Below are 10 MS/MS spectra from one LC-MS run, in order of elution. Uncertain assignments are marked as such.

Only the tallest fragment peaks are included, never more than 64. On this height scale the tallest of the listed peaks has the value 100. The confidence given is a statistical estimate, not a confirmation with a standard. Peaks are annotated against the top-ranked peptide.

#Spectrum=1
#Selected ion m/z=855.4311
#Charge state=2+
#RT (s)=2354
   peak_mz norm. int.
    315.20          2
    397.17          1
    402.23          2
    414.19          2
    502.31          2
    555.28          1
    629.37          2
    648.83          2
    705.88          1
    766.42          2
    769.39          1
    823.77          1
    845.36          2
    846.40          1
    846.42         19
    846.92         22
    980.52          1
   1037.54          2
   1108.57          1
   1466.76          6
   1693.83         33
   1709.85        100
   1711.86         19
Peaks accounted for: 315.20 [y_3+ +PAK]; 402.23 [y_4+ +S]; 629.37 [y_6+ +QV]; 766.42 [y_7+ +H]; 980.52 [y_9+ +DV]; 1037.54 [y_10+ +G]; 1108.57 [y_11+ +A]; 648.83 [y_13++ +TS]; 1466.76 [y_15+ +GL]; 414.19 [b_4+]; 845.36 [b_9+]; 397.17 [b_4-NH3+]; 846.42 [precursor-H2O++]; 846.92 [precursor-NH3++]; 1709.85 [precursor+]
Match: QN(+0.98)GLTSAGDVHQVSPAK
Estimated probability: 90%

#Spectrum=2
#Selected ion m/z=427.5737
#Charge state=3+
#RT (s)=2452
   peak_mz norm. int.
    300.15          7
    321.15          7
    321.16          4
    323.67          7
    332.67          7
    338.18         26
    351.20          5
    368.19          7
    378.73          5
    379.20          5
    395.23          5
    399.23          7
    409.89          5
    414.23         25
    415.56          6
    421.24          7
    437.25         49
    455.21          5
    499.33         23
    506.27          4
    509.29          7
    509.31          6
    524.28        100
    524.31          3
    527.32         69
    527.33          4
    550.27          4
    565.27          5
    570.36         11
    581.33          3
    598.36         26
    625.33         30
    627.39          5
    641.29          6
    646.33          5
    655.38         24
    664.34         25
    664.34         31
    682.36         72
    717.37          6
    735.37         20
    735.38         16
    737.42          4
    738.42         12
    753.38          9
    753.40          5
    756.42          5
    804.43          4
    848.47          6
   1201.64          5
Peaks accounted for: 338.18 [y_2+ +YR]; 437.25 [y_3+ +V]; 524.28 [y_4+ +S]; 625.33 [y_5+ +T]; 682.36 [y_6+ +G]; 753.38 [y_7+ +A]; 414.23 [b_4+]; 527.32 [b_5+ +L]; 598.36 [b_6+ +A]; 655.38 [b_7+ +G]; 756.42 [b_8+ +T]; 321.15 [y_2-NH3+]; 506.27 [y_4-H2O+]; 664.34 [y_6-H2O+]; 332.67 [y_6-H2O++]; 735.38 [y_7-H2O+]; 368.19 [y_7-H2O++]; 848.47 [y_8-H2O+]; 509.31 [b_5-H2O+]; 581.33 [b_6-NH3+]; 738.42 [b_8-H2O+]; 499.33 [a_5+]; 570.36 [a_6+]; 421.24 [precursor-H2O+++]; 300.15 [internal-GEL]
Match: KVGELAGTSVYR selected as M+1
Estimated probability: 99%

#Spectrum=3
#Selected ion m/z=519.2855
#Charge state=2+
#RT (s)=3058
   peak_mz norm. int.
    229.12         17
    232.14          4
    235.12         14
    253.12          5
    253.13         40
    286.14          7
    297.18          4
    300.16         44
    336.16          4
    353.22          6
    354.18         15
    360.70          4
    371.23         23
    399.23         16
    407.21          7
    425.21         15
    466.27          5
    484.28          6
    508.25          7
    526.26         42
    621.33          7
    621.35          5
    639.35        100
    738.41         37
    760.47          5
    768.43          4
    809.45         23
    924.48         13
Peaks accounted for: 253.13 [y_2+ +PH]; 354.18 [y_3+ +T]; 425.21 [y_4+ +A]; 526.26 [y_5+ +T]; 639.35 [y_6+ +L]; 738.41 [y_7+ +V]; 809.45 [y_8+ +A]; 924.48 [y_9+ +D]; 229.12 [b_2+ +LD]; 300.16 [b_3+ +A]; 399.23 [b_4+ +V]; 235.12 [y_2-H2O+]; 336.16 [y_3-H2O+]; 407.21 [y_4-H2O+]; 508.25 [y_5-H2O+]; 621.33 [y_6-H2O+]; 371.23 [a_4+]; 286.14 [internal-DAV]
Match: LDAVLTATPH
Estimated probability: 99%

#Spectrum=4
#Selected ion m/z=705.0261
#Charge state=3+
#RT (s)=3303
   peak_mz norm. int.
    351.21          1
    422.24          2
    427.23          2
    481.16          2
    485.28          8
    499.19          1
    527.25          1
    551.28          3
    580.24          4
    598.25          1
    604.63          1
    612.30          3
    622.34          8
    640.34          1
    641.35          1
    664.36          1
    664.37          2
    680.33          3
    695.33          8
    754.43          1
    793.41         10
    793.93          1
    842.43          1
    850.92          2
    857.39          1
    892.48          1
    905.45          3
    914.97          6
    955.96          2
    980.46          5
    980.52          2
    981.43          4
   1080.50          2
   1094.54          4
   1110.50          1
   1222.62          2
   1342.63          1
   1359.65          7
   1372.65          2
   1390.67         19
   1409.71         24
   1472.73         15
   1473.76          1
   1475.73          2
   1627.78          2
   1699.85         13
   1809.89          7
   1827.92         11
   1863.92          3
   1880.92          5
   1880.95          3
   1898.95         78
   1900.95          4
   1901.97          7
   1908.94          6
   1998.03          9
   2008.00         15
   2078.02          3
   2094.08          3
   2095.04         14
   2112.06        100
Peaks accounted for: 485.28 [y_4+]; 622.34 [y_5+ +H]; 980.46 [y_9+]; 1359.65 [y_12+ +HIE]; 680.33 [y_12++]; 1472.73 [y_13+ +I]; 793.41 [y_14++ +I]; 1699.85 [y_15+ +N]; 1827.92 [y_16+ +Q]; 1898.95 [y_17+ +A]; 1998.03 [y_18+ +V]; 527.25 [b_5+]; 640.34 [b_6+ +I]; 1627.78 [b_15+]; 1809.89 [y_16-H2O+]; 905.45 [y_16-H2O++]; 1880.95 [y_17-H2O+]; 2112.06 [precursor+]; 427.23 [internal-AQNI]
Match: NVAQNIIHIEGDADHPVNR selected as M+1
Estimated probability: 98%

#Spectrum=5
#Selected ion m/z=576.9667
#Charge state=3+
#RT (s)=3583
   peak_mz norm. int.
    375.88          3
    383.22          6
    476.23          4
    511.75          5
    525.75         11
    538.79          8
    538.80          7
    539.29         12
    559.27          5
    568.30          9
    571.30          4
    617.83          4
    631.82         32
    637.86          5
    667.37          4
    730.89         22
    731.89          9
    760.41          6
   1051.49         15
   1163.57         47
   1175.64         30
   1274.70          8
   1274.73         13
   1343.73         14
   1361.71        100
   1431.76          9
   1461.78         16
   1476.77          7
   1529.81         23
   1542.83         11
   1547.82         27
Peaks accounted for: 1542.83 [y_14+]; 525.75 [b_10++]; 1163.57 [b_11+ +I]; 631.82 [b_12++ +V]; 1361.71 [b_13+ +V]; 730.89 [b_14++ +V]; 1547.82 [b_15+ +S]; 1529.81 [b_15-H2O+]; 571.30 [precursor-NH3+++]
Match: ADPALDKDSHIVVVSY
Estimated probability: 90%

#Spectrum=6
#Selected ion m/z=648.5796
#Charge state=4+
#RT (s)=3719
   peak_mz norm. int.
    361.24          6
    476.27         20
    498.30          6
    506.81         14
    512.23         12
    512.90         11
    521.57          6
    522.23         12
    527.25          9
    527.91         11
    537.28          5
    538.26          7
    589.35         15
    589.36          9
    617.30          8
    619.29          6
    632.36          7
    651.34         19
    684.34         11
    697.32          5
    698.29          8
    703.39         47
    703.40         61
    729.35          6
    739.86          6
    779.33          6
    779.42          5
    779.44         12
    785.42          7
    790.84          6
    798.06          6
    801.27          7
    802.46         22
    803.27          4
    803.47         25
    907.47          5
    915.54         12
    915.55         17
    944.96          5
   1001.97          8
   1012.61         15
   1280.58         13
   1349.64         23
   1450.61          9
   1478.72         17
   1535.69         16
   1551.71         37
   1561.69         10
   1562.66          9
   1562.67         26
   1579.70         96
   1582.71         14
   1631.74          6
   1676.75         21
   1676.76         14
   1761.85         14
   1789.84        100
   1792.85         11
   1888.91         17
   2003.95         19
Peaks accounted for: 361.24 [y_3+ +TLK]; 476.27 [y_4+ +D]; 589.35 [y_5+ +L]; 703.40 [y_6+ +N]; 697.32 [b_13++]; 944.96 [b_17++]; 1001.97 [b_18++ +N]; 779.33 [b_7-H2O+]
Match: (+27.99)-YRSASGM(+15.99)APILAMFNYANLDTLK
Estimated probability: 20%
Not ruled out: (+27.99)-YRSASGMAPILAM(+15.99)FNYANLDTLK 10%
The peaks do not settle the modification site.

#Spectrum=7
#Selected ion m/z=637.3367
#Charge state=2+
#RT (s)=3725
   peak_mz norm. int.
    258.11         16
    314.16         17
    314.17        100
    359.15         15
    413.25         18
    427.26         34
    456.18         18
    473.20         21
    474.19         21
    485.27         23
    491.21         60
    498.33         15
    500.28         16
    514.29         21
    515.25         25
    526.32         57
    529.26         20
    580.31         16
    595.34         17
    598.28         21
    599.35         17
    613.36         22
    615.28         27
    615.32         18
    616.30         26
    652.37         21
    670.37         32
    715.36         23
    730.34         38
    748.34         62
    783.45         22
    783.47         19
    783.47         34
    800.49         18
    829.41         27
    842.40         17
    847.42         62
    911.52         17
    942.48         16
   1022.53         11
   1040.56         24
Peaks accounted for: 491.21 [y_4+]; 748.34 [y_7+ +SGL]; 847.42 [y_8+ +V]; 314.17 [b_3+ +LAE]; 427.26 [b_4+ +I]; 526.32 [b_5+ +V]; 613.36 [b_6+ +S]; 670.37 [b_7+ +G]; 783.47 [b_8+ +L]; 911.52 [b_9+ +Q]; 1040.56 [b_10+ +E]; 473.20 [y_4-H2O+]; 474.19 [y_4-NH3+]; 730.34 [y_7-H2O+]; 829.41 [y_8-H2O+]; 942.48 [y_9-H2O+]; 595.34 [b_6-H2O+]; 652.37 [b_7-H2O+]; 1022.53 [b_10-H2O+]; 498.33 [a_5+]; 258.11 [internal-QE]; 359.15 [internal-QET]
Match: LAEIVSGLQETN
Estimated probability: 99%

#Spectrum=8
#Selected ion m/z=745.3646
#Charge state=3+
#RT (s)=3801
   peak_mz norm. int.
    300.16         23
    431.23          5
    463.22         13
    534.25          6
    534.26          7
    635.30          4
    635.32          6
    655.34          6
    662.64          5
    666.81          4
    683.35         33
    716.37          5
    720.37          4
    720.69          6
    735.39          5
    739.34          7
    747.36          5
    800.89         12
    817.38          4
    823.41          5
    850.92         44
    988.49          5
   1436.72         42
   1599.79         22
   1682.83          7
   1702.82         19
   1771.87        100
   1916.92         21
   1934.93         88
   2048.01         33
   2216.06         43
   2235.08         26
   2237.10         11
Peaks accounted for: 683.35 [y_13++]; 1436.72 [y_14+ +A]; 1599.79 [y_15+ +Y]; 850.92 [y_16++ +T]; 1771.87 [y_17+ +A]; 1934.93 [y_18+ +Y]; 2048.01 [y_19+ +L]; 300.16 [b_3+ +GEL]; 463.22 [b_4+ +Y]; 534.26 [b_5+ +A]; 635.30 [b_6+ +T]; 1682.83 [y_16-H2O+]; 1916.92 [y_18-H2O+]
Match: GELYATYAGETAK(+57.02)SADFIGGR
Estimated probability: 35%

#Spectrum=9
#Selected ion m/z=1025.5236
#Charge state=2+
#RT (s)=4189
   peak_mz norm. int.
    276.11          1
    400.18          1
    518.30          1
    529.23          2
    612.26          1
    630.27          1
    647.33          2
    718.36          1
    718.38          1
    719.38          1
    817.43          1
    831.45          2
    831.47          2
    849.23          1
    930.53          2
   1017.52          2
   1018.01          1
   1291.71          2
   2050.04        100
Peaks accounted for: 518.30 [y_5+]; 647.33 [y_6+ +E]; 718.38 [y_7+ +A]; 831.45 [y_8+ +L]; 930.53 [y_9+ +V]; 1291.71 [y_12+ +FTI]; 529.23 [b_5+]; 630.27 [b_6+ +T]; 612.26 [b_6-H2O+]; 2050.04 [precursor+]
Match: AAEEQTEFTIVLAEAGDKK
Estimated probability: 90%

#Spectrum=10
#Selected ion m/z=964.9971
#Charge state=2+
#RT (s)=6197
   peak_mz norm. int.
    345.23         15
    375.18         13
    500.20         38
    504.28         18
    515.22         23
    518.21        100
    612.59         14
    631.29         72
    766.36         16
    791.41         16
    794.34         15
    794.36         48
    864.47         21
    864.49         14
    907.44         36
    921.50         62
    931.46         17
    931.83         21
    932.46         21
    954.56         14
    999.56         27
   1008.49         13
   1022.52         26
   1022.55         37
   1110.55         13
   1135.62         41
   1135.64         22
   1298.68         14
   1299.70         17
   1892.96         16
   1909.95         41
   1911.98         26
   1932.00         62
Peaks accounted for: 345.23 [y_3+ +LGR]; 864.47 [y_7+]; 921.50 [y_8+ +G]; 1022.55 [y_9+ +T]; 1135.62 [y_10+ +L]; 1298.68 [y_11+ +Y]; 518.21 [b_5+]; 631.29 [b_6+ +I]; 794.36 [b_7+ +Y]; 907.44 [b_8+ +L]; 1008.49 [b_9+ +T]; 500.20 [b_5-H2O+]; 766.36 [a_7+]
Match: SN(+0.98)SLDIYLTGPFQFLGR
Estimated probability: 85%

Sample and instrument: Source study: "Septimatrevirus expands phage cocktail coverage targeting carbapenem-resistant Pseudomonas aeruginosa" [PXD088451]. Septimatrevirus and Pbunavirus phages were isolated and characterized for host range against carbapenem-resistant Pseudomonas aeruginosa, cytotoxicity and cocktail stability. Proteomics was used to characterize a purified phage preparation (virion proteins); a single run is deposited. Proteins extracted in SDT buffer at 95°C, FASP digestion with trypsin, peptides extracted with formic acid/acetonitrile into PEG-preloaded vials; nanoLC (RSLC, 2-column, 108 min) DDA on timsTOF HT. The protease here was trypsin. What were the spectra measured on? timsTOF HT.